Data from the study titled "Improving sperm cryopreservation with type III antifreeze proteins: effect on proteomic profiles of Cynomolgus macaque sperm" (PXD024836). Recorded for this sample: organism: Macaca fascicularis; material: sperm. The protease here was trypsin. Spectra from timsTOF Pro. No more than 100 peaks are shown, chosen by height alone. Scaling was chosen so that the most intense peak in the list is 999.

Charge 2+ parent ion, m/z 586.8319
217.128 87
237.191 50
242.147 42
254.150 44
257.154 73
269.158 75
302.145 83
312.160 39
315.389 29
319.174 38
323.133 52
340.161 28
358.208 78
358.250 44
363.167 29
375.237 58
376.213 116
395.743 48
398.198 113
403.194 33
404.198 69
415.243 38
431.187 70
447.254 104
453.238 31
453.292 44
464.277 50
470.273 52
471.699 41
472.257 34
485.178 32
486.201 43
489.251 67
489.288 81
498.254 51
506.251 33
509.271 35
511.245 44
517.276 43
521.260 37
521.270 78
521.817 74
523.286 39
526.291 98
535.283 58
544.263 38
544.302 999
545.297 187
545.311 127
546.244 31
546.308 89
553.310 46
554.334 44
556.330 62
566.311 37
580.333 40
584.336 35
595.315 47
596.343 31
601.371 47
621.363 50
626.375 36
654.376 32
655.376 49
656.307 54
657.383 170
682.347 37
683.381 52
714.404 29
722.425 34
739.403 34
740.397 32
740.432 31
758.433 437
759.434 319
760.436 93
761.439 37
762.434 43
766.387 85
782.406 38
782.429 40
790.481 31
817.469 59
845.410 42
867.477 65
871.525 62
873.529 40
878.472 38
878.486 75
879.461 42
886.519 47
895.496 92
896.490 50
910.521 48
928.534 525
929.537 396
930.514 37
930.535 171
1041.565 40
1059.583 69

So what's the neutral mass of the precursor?
Result 1171.649 Da; calc: (m/z − 1.00728) × 2.

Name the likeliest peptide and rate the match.
1. LMGITLPATQK - 99%

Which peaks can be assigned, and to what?
302.145 = b3; 358.208 = y3-H2O; 376.213 = y3; 398.198 = int PATQ; 403.194 = int MGIT; 415.243 = b4; 447.254 = y4; 526.291 = y5-H2O; 544.302 = y5; 657.383 = y6; 740.432 = y7-H2O; 758.433 = y7; 759.434 = y7 isotope; 760.436 = y7 2nd isotope; 761.439 = y7 3rd isotope; 871.525 = y8; 910.521 = y9-H2O; 928.534 = y9; 929.537 = y9 isotope; 930.535 = y9 2nd isotope; 1041.565 = y10-H2O; 1059.583 = y10

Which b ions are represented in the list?
b3 and b4.

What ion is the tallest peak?
The identity of the m/z 544.302 peak is y5: the last 5 residues (PATQK), charge 1+.

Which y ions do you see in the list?
y3, y4, y5, y6, y7, y8, y9 and y10.